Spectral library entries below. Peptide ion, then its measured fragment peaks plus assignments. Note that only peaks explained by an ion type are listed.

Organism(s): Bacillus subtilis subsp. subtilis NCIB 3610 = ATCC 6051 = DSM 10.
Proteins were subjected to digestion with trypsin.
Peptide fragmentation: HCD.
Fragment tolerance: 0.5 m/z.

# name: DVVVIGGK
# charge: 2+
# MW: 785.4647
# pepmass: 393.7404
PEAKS
(204.18, 12) (y2);
(215.16, 47) (b2);
(237.07, 8) (y5++);
(261.11, 67) (y3);
(314.21, 22) (b3);
(374.22, 65) (y4);
(375.20, 8) (y4 isotope);
(473.31, 70) (y5);
(572.26, 100) (y6);
(573.38, 17) (y6 isotope)
$$$$
Chance of being right: 99%